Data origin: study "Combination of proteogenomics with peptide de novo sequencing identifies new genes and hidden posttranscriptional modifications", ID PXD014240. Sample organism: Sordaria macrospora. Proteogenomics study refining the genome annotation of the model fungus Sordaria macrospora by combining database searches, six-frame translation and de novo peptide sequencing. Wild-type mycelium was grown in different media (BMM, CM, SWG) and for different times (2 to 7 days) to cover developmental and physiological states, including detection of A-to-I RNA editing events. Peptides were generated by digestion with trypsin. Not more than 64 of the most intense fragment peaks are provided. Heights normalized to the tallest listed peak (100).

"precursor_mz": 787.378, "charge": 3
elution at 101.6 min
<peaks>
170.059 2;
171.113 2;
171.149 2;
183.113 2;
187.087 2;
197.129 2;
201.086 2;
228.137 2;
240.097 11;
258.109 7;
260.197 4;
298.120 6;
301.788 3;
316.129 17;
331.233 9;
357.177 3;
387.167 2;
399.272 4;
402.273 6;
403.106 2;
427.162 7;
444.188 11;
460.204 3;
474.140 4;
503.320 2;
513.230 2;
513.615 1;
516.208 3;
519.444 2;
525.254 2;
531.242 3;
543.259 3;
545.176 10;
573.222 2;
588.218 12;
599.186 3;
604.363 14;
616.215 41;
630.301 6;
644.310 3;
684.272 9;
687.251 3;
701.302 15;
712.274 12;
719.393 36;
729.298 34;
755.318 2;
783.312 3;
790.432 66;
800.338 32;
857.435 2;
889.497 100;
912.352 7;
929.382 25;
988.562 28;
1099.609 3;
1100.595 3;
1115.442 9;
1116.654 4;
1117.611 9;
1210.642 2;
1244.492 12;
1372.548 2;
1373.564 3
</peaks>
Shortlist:
#1 AAC[Trioxidation]HNALAEWEQVVADTTAALK, high, 85%
Monoisotopic mass: 2359.1114 Da
Intensity explained: 86%
Bond coverage: 16 of 21
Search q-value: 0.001
Protein match: TOM70 protein (SMACR_07824, A0A8S8ZQ78)
Position in protein: 176-197
Identified fragments: y9 at 889.497, y8 at 790.432, b6 at 616.215, y7 at 719.393, b7 at 729.298, b8 at 800.338, y10 at 988.562, b9 at 929.382, internal EW at 316.129, a7 at 701.302, y6 at 604.363, b7-NH3 at 712.274, b11 at 1244.492, a6 at 588.218, internal EQ-H2O at 240.097, internal WEQ at 444.188, b5 at 545.176, b10 at 1115.442, y3 at 331.233, internal EQ at 258.109, b9-NH3 at 912.352, internal EW-H2O at 298.120, y4 at 402.273, y2 at 260.197, internal AC[Trioxidation]HN at 474.140, b8-NH3 at 783.312, b6-NH3 at 599.186, internal WEQV at 543.259, internal AEWE at 516.208, y11-NH3 at 1099.609, internal EQV at 357.177, internal AE at 201.086, y5 at 503.320, b12 at 1372.548, internal VA at 171.113, internal AEW at 387.167, internal C[Trioxidation]HN at 403.106